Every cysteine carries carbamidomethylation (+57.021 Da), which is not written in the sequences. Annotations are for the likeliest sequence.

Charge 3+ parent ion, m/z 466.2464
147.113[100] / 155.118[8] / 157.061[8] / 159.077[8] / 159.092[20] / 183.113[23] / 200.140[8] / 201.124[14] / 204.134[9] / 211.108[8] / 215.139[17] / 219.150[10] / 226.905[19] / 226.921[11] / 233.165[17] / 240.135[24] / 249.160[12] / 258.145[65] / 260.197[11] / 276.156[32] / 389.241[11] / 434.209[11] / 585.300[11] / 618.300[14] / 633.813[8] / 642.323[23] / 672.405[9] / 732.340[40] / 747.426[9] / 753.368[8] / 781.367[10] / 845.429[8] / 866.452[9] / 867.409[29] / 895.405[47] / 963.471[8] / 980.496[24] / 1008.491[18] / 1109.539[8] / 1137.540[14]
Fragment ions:
y_1	147.11
a_2	200.14
b_2-NH3	211.11
y_2-H2O	258.15
y_2	276.16
y_3	389.24
y_9(2+)	585.30
y_10-NH3(2+)	633.81
y_10(2+)	642.32
b_7	845.43
a_8	980.50
b_8	1008.49
Best candidate: LNERFANYIEK
Estimated probability: 0.99
Mods: none; Chemical formula: C63H97N17O19; Precursor error: +1.9 ppm; Observed mass: 1395.717 Da; Specificity: one end was not made by the enzyme; Residues whose order the peaks leave open: E3-N7

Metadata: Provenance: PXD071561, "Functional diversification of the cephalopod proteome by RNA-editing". The biological material was derived from Doryteuthis pealeii. Proteins were digested with trypsin. The peptide ions were fragmented by HCD; the mass spectrometer was Orbitrap Exploris 480.